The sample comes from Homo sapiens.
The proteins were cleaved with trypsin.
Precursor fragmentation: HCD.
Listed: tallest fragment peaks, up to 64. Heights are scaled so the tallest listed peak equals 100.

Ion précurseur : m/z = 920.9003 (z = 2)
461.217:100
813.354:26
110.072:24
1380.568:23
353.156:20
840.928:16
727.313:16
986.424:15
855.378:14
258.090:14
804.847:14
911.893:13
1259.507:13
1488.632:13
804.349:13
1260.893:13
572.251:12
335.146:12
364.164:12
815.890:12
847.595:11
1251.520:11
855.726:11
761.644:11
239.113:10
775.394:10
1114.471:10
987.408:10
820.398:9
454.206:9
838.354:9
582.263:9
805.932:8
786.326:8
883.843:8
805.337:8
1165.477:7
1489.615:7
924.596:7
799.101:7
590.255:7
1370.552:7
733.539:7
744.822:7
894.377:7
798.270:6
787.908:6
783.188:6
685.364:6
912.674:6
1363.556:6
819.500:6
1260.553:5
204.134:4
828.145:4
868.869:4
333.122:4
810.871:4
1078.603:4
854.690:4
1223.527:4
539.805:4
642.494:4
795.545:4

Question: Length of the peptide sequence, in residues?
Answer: It contains 15 residues.

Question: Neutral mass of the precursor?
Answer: With 1.00728 as the proton mass, (m/z − 1.00728) × 2 = 1839.786 Da.

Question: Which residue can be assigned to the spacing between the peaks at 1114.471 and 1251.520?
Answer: The separation is 137.049, consistent with histidine (H) at residue mass 137.059.

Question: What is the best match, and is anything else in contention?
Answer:
  SQHTQC(+57.02)LMQHEPC(+57.02)GK	firm, 99%

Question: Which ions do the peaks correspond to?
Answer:
- 110.072: Imm-H
- 204.134: y2
- 239.113: int(HT)
- 258.090: int(PC(+57.02))
- 335.146: b3-H2O
- 353.156: b3
- 364.164: y3
- 454.206: b4
- 461.217: y4
- 572.251: y5-H2O
- 582.263: b5
- 590.255: y5
- 727.313: y6
- 744.822: y12 2+
- 804.349: y13-H2O 2+
- 804.847: y13-NH3 2+
- 813.354: y13 2+
- 838.354: b7-NH3
- 855.378: b7
- 868.869: y14-NH3 2+
- 911.893: precursor-H2O 2+
- 986.424: b8
- 1114.471: b9
- 1251.520: b10
- 1363.556: b11-NH3
- 1370.552: y11-NH3
- 1380.568: b11
- 1488.632: y12

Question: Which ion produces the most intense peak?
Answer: The peak at m/z 461.217 is the ion y4, which here means the last 4 residues (PCGK), charge 1+.

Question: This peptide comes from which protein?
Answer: Protein SPATA31F1 (SPATA31F1, Q6ZU69), residues 544 to 558 (shared; other genes: 1).

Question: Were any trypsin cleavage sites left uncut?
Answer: None present.